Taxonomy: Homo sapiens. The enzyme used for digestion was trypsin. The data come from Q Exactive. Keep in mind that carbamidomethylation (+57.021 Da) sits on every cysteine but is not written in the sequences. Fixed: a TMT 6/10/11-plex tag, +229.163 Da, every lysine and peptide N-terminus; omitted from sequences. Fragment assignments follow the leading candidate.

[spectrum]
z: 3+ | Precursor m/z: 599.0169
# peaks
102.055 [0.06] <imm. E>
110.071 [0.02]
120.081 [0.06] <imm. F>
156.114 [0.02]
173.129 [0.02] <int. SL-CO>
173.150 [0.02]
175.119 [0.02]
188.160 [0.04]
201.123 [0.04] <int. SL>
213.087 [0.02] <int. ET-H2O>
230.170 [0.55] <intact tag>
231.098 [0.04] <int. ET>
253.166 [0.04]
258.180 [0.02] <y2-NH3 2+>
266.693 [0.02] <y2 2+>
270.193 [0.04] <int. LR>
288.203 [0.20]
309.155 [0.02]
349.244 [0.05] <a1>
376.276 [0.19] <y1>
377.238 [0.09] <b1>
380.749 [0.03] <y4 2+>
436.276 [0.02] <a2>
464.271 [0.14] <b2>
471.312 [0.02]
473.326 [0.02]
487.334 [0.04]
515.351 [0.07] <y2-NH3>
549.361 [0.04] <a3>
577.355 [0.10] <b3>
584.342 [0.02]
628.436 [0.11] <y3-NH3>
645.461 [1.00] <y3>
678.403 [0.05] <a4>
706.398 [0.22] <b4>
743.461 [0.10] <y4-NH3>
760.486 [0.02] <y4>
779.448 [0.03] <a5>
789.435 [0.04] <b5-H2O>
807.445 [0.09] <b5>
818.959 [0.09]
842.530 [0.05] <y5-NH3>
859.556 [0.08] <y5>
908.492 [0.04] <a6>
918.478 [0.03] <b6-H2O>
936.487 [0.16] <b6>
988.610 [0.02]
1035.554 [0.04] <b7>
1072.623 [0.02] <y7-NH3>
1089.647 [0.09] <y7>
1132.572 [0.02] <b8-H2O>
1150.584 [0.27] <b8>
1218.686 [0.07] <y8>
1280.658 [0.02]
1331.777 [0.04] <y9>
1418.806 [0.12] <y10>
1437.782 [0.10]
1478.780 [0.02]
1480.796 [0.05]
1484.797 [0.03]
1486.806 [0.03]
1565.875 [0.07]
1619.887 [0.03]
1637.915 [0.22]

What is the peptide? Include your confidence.
FSLETEVDLRK
Certainty: 99%
Could also be: -